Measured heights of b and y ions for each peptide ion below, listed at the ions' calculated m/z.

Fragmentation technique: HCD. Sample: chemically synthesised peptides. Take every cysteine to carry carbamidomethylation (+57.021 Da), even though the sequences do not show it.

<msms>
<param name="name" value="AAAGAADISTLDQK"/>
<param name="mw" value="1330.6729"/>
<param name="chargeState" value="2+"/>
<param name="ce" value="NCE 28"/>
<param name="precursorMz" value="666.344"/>
<x>143.081 147.113 214.119 271.140 275.171 342.177 390.198 413.214 495.759 503.282 528.241 531.277 559.788 595.307 604.330 630.825 641.325 691.362 728.357 804.446 919.473 942.489 990.510 1061.547 1118.569 1189.606</x>
<int>53 8 24 58 24 57 27 18 2 12 16 4 4 23 21 5 12 80 3 37 78 4 100 25 52 19</int>
<ann>"b2" "y1" "b3" "b4" "y2" "b5" "y3" "b6" "y9^2" "y4" "b7" "y10^2" "y11^2" "y12^2" "y5" "y13^2" "b8" "y6" "b9" "y7" "y8" "b11" "y9" "y10" "y11" "y12"</ann>
</msms>

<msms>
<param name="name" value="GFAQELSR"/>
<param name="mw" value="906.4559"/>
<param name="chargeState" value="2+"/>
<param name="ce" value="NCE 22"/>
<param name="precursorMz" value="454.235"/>
<x>175.119 205.097 262.151 276.134 316.672 352.190 375.235 404.193 425.725 504.278 533.235 632.336 703.373</x>
<int>5 66 13 20 7 42 14 5 8 37 4 36 100</int>
<ann>"y1" "b2" "y2" "b3" "y5^2" "y6^2" "y3" "b4" "y7^2" "y4" "b5" "y5" "y6"</ann>
</msms>

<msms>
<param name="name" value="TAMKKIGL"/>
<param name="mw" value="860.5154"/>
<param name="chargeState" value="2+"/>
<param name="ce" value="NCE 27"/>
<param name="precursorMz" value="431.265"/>
<x>132.102 173.092 189.123 279.702 302.207 304.133 337.207 345.223 365.718 380.741 430.302 432.228 558.397 560.323 673.407 689.438 730.428 760.475</x>
<int>6 55 16 1 3 3 3 62 7 65 24 2 43 7 17 100 3 10</int>
<ann>"y1" "b2" "y2" "y5^2" "y3" "b3" "b6^2" "y6^2" "b7^2" "y7^2" "y4" "b4" "y5" "b5" "b6" "y6" "b7" "y7"</ann>
</msms>

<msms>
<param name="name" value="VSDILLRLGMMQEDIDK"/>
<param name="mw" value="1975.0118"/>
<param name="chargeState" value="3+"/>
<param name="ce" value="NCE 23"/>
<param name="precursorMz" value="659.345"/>
<x>147.113 187.108 262.140 302.135 374.180 375.224 399.248 415.219 439.700 455.790 484.300 490.251 505.220 528.303 549.821 590.273 619.293 668.323 679.370 724.865 747.352 781.407 797.488 801.405 837.950 857.947 878.392 895.463 910.572 938.979 967.594 1009.433 1066.454 1098.634 1179.538</x>
<int>3 30 2 20 1 2 5 15 4 1 14 2 2 11 6 2 5 17 3 51 9 82 2 11 28 18 8 100 1 75 3 4 4 5 2</int>
<ann>"y1" "b2" "y2" "b3" "y6^2" "y3" "b7^2" "b4" "y7^2" "b8^2" "b9^2" "y4" "y8^2" "b5" "b10^2" "y10^2" "y5" "y11^2" "b12^2" "y12^2" "y6" "y13^2" "b7" "b14^2" "y14^2" "b15^2" "y7" "y15^2" "b8" "y16^2" "b9" "y8" "y9" "b10" "y10"</ann>
</msms>

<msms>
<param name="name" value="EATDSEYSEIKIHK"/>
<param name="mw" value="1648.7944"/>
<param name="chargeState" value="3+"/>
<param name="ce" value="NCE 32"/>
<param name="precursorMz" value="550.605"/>
<x>147.113 201.087 284.172 319.721 397.256 427.758 509.290 525.351 573.811 617.327 638.435 674.841 725.365 760.883 767.477 854.509 1017.573</x>
<int>47 16 24 7 11 9 54 16 29 100 12 75 46 7 8 28 15</int>
<ann>"y1" "b2" "y2" "y5^2" "y3" "y7^2" "y8^2" "y4" "y9^2" "y10^2" "y5" "y11^2" "y12^2" "y13^2" "y6" "y7" "y8"</ann>
</msms>

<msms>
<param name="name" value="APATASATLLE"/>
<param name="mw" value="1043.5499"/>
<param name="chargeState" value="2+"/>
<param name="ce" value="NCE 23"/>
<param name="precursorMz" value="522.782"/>
<x>148.060 261.145 341.182 499.251 671.336 784.420 897.504</x>
<int>96 70 4 5 20 100 37</int>
<ann>"y1" "y2" "b4" "b6" "b8" "b9" "b10"</ann>
</msms>

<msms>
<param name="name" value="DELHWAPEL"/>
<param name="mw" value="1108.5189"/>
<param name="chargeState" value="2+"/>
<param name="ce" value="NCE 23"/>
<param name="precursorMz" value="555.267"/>
<x>132.102 245.077 261.145 358.197 376.672 425.198 429.234 489.719 495.220 681.299 752.336 849.389 865.457 978.432</x>
<int>37 4 4 50 4 19 2 16 7 13 100 7 4 68</int>
<ann>"y1" "b2" "y2" "y3" "b6^2" "b7^2" "y4" "b8^2" "b4" "b5" "b6" "b7" "y7" "b8"</ann>
</msms>

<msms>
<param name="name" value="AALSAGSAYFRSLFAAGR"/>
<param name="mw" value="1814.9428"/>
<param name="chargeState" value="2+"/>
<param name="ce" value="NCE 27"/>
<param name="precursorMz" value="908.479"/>
<x>175.119 232.140 256.166 303.178 374.215 521.283 629.838 721.399 737.383 780.900 837.442 872.960 1095.558 1295.674 1513.780 1641.838</x>
<int>13 4 3 2 3 4 3 6 2 2 3 100 3 2 2 4</int>
<ann>"y1" "y2" "b3" "y3" "y4" "y5" "y11^2" "y7" "y14^2" "y15^2" "y16^2" "y17^2" "b11" "b13" "b15" "b17"</ann>
</msms>

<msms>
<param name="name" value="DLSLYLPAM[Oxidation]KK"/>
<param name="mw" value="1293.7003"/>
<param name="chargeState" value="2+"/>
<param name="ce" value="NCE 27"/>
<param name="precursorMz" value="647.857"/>
<x>147.113 229.118 275.208 295.670 316.150 352.212 422.243 429.234 433.744 490.286 493.280 533.802 590.333 590.344 592.298 703.417 705.382 866.480 873.472 979.565 1020.507 1066.597 1148.602</x>
<int>3 29 3 1 38 1 3 16 7 15 2 52 100 100 22 43 7 59 1 12 1 19 1</int>
<ann>"y1" "b2" "y2" "y5^2" "b3" "y6^2" "y3" "b4" "y7^2" "y8^2" "y4" "y9^2" "y5" "y10^2" "b5" "y6" "b6" "y7" "b8" "y8" "b9" "y9" "b10"</ann>
</msms>

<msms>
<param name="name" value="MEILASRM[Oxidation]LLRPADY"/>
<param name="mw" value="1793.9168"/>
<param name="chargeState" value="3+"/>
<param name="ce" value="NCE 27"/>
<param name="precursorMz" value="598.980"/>
<x>182.081 261.090 297.108 374.174 401.218 465.198 487.258 587.820 619.322 654.840 665.870 711.382 734.383 749.915 767.924 807.429 832.445</x>
<int>30 51 8 12 1 3 2 1 11 37 2 62 3 2 100 8 47</int>
<ann>"y1" "b2" "y2" "b3" "b7^2" "y4" "b4" "b10^2" "y10^2" "y11^2" "b11^2" "y12^2" "y6" "b13^2" "y13^2" "b14^2" "y14^2"</ann>
</msms>

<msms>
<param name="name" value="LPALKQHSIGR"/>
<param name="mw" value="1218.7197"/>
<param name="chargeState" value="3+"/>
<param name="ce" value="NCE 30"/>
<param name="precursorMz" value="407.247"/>
<x>175.119 211.144 232.140 282.181 285.161 345.224 349.191 413.238 432.257 469.780 505.299 553.825 569.315 697.374 825.469 938.553 1009.590</x>
<int>17 8 12 16 11 17 8 38 54 61 100 69 52 58 19 10 2</int>
<ann>"y1" "b2" "y2" "b3" "y5^2" "y3" "y6^2" "y7^2" "y4" "y8^2" "y9^2" "y10^2" "y5" "y6" "y7" "y8" "y9"</ann>
</msms>

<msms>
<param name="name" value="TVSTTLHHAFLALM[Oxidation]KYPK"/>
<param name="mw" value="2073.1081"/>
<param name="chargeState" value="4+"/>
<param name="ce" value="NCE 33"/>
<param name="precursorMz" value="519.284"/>
<x>147.113 201.123 244.166 398.225 407.229 433.744 474.749 490.286 491.267 528.962 535.324 556.636 562.645 563.820 596.327 625.338 640.343 667.868 682.359 736.398 792.940 795.443 843.463 866.480 979.565 1126.633 1197.670</x>
<int>28 61 100 11 24 5 2 8 13 3 15 2 3 3 7 20 10 22 20 28 8 23 22 27 12 7 6</int>
<ann>"y1" "b2" "y2" "y6^2" "y3" "y7^2" "b9^2" "y8^2" "y12^3" "y13^3" "y4" "b15^3" "y14^3" "y9^2" "y15^3" "y16^3" "b12^2" "y11^2" "y5" "y12^2" "y13^2" "y6" "y14^2" "y7" "y8" "y9" "y10"</ann>
</msms>

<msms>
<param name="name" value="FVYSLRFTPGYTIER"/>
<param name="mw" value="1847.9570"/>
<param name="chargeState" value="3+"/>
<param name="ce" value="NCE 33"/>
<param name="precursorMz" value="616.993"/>
<x>175.119 247.144 304.162 410.207 417.246 418.219 457.250 518.293 620.328 676.870 681.357 720.386 738.378 766.425 801.917 835.431 851.452 913.493 936.479 1014.541 1083.547 1168.615</x>
<int>9 9 1 1 2 4 1 4 2 3 3 17 6 1 100 13 12 1 2 2 3 1</int>
<ann>"y1" "b2" "y2" "b3" "y3" "y7^2" "b7^2" "y4" "y10^2" "y11^2" "y5" "y12^2" "y6" "b6" "y13^2" "y7" "y14^2" "b7" "y8" "b8" "y9" "b10"</ann>
</msms>